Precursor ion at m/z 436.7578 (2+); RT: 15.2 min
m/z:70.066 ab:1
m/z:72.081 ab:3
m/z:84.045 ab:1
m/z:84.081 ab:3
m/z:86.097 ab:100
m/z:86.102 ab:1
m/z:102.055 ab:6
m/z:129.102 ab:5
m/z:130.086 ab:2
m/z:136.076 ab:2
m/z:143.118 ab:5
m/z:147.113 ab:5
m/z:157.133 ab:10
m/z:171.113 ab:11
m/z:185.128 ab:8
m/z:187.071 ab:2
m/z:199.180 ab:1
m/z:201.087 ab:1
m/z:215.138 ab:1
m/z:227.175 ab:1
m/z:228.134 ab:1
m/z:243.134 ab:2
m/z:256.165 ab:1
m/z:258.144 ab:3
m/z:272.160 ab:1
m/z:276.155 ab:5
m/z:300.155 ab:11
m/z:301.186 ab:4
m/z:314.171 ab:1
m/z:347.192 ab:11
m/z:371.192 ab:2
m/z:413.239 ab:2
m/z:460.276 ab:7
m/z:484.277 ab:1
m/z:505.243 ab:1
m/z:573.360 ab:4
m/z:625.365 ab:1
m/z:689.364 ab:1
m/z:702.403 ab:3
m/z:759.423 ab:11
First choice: LGEIIAEK (99%)
Modified residues: none; Chemical formula: C39H69N9O13; Theoretical neutral mass: 871.5015 Da; Precursor mass error: -0.5 ppm; Protein match: Uncharacterized protein, UPF0261 family (SAMN05660923_02908, A0A1H3EEV4); Protein's organism: Tepidimicrobium xylanilyticum; Measured neutral mass: 871.501 Da; Order not shown by the fragments: none
Fragment assignments:
imm(L/I) 86.097
y_7 759.423
y_3 347.192
b_3 300.155
b_2 171.113
int. IA-CO 157.133
int. IA 185.128
y_4 460.276
imm(E) 102.055
y_1 147.113
a_2 143.118
y_2 276.155
y_1-H2O 129.102
y_5 573.360
y_2-H2O 258.144
imm(K-NH3) 84.081
y_6 702.403
int. GE 187.071
y_1-NH3 130.086
b_4 413.239
int. EI 243.134
int. AE 201.087
a_3 272.160
int. II-CO 199.180
int. II 227.175
int. EI-CO 215.138
imm(E-H2O) 84.045
int. IAE 314.171

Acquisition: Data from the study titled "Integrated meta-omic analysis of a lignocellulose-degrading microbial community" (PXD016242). Sample conditions: organism: SEM1b microbial consortium (Ruminiclostridium thermocellum, Coprothermobacter proteolyticus, Methanothermobacter thermautotrophicus and others); material: cells from culture; medium: spruce cellulose medium; time: 13 h. Proteolysis was carried out with trypsin. Fragmentation was carried out by HCD, with Q Exactive as the instrument.